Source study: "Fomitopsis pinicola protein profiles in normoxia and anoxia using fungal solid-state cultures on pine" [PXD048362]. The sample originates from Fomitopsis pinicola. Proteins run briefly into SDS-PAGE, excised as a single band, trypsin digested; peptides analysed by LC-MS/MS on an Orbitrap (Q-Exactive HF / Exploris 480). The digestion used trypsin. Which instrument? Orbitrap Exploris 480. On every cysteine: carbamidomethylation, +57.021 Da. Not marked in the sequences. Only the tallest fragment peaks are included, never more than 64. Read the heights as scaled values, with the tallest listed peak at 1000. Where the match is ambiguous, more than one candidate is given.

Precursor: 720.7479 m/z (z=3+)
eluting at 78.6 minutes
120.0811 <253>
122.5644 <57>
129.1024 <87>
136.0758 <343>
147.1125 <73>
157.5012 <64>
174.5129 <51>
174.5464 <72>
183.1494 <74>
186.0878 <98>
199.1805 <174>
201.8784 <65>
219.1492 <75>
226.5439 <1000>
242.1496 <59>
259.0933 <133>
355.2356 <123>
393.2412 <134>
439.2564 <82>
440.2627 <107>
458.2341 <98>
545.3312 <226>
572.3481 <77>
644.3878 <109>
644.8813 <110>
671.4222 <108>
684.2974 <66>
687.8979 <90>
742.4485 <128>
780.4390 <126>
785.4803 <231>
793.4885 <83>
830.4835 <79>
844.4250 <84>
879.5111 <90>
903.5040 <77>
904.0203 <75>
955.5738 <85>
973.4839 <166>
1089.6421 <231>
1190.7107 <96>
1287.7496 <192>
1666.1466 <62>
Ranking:
1. LLQFVNASPTPLHAVAAAALR 99%
Monoisotopic mass: 2159.2215 Da
Explained intensity: 39%
Fragment annotation:
- F immonium, 120.0811
- a2, 199.1805
- int(AVA), 242.1496
- b3, 355.2356
- y9^2, 440.2627
- y11^2, 545.3312
- y6, 572.3481
- y13^2, 644.3878
- y7, 671.4222
- y14^2, 687.8979
- y8, 742.4485
- y16^2, 780.4390
- y9, 879.5111
- y18^2, 903.5040
- y11, 1089.6421
- y12, 1190.7107
- y13, 1287.7496